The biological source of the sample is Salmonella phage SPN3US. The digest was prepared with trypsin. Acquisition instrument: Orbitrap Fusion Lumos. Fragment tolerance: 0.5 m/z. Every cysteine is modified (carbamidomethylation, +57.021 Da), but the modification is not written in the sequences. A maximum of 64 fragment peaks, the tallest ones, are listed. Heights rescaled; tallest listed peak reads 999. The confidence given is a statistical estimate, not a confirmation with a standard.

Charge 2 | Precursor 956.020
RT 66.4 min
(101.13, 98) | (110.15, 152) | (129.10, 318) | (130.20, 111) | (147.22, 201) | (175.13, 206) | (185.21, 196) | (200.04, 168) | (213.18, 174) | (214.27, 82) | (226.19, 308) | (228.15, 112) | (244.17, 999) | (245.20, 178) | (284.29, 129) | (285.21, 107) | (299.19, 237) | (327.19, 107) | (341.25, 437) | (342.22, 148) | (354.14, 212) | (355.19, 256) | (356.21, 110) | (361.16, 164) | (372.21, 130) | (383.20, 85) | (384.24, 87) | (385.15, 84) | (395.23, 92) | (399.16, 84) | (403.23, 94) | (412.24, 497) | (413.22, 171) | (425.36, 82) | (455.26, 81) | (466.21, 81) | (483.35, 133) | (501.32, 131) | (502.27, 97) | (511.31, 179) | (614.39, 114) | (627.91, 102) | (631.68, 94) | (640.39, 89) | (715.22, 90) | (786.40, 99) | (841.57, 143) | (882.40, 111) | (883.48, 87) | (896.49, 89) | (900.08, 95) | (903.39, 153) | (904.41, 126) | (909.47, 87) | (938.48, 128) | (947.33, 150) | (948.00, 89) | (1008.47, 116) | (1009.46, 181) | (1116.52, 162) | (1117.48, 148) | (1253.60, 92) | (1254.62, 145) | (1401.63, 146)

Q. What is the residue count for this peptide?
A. It contains 17 residues.

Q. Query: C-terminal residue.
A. Residue: lysine (K).

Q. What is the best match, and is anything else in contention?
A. LVQAVFHNVSTTIEQPK
How sure: near certain
Other candidates: none close

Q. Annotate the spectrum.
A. 147.22 y1, 244.17 y2, 372.21 y3, 501.32 y4, 614.39 y5, 903.39 y8, 1116.52 y10, 1253.60 y11, 213.18 b2, 341.25 b3, 412.24 b4, 511.31 b5, 909.47 b8, 455.26 b8^2, 1008.47 b9, 129.10 y1-H2O, 226.19 y2-H2O, 354.14 y3-H2O, 355.19 y3-NH3, 395.23 b4-NH3, 640.39 b6-H2O, 185.21 a2, 384.24 a4, 483.35 a5, 110.15 H immonium, 413.22 b4 13C